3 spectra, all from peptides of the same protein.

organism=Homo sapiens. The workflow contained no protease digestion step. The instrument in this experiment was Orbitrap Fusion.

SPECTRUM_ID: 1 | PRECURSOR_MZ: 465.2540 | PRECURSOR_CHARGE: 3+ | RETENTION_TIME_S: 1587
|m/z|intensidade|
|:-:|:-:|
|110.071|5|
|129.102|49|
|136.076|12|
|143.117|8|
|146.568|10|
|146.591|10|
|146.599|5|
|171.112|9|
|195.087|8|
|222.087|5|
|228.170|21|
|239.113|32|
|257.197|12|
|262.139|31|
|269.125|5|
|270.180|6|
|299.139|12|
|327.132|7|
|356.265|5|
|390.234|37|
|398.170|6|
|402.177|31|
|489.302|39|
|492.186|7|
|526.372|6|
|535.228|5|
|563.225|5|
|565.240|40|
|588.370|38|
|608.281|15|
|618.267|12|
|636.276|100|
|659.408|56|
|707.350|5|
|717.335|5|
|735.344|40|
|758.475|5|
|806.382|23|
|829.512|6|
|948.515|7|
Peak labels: {"110.071": "imm H", "136.076": "imm Y", "143.117": "internal AV-CO", "171.112": "internal AV", "228.170": "internal VK", "239.113": "b2", "257.197": "internal KK", "262.139": "y2", "270.180": "internal VAV", "299.139": "internal YY-CO", "327.132": "internal YY", "356.265": "internal VKK", "390.234": "y3", "398.170": "internal YYA", "402.177": "b3", "489.302": "y4", "535.228": "internal HYYA", "565.240": "b4", "588.370": "y5", "608.281": "a5", "618.267": "b5-H2O", "636.276": "b5", "659.408": "y6", "707.350": "a6", "717.335": "b6-H2O", "735.344": "b6", "758.475": "y7", "806.382": "b7", "829.512": "y8"}
Hits:
1) THYYAVAVVKKD (0.99)

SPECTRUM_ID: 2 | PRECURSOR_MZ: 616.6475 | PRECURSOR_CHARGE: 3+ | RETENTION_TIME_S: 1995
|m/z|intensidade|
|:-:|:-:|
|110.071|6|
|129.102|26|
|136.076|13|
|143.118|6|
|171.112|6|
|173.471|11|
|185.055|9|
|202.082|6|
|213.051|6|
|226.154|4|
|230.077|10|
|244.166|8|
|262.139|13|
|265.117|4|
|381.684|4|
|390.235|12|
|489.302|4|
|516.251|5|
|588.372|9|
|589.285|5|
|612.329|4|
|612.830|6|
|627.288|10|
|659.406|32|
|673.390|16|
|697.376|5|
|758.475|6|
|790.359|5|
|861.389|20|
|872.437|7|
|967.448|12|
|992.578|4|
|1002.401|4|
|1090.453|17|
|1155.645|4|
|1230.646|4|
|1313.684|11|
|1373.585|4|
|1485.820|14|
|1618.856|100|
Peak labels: {"110.071": "imm H", "136.076": "imm Y", "143.118": "internal AV-CO", "171.112": "internal AV", "202.082": "a2", "213.051": "b2-NH3", "230.077": "b2", "262.139": "y2", "390.235": "y3", "489.302": "y4", "588.372": "y5", "627.288": "internal PQTHY", "659.406": "y6", "697.376": "y12++", "758.475": "y7", "992.578": "y9", "1002.401": "b8-NH3", "1090.453": "b9", "1155.645": "y10", "1618.856": "y14"}
Hits:
1) DNPQTHYYAVAVVKKD (0.99)

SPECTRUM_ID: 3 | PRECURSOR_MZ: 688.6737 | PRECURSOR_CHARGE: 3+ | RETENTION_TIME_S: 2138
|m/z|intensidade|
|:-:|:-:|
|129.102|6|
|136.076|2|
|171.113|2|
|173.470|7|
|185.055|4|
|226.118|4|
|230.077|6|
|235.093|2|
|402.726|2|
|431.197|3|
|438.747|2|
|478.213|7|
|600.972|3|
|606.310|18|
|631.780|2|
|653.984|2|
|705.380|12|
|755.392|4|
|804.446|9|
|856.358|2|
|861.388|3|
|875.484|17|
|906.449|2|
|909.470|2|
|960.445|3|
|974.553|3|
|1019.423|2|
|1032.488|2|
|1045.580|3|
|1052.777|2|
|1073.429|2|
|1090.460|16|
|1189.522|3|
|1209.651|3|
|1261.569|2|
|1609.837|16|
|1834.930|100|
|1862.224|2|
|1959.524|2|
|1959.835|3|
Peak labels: {"136.076": "imm Y", "171.113": "internal AV", "226.118": "internal PQ", "230.077": "b2", "235.093": "y2", "402.726": "y7++", "478.213": "y4", "606.310": "y5", "705.380": "y6", "804.446": "y7", "856.358": "b7", "875.484": "y8", "906.449": "b16-H2O++", "974.553": "y9", "1019.423": "b8", "1045.580": "y10", "1073.429": "b9-NH3", "1090.460": "b9", "1189.522": "b10", "1609.837": "y14", "1834.930": "y16"}
Hits:
1) DNPQTHYYAVAVVKKDTD (0.99)

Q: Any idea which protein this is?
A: Serotransferrin (TF, Q29443, Bos taurus).

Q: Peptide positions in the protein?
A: DNPQTHYYAVAVVKKD (107-122), DNPQTHYYAVAVVKKDTD (107-124), THYYAVAVVKKD (111-122).

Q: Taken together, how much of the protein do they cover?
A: The peptides cover 18 of the 704 residues, i.e. 3%.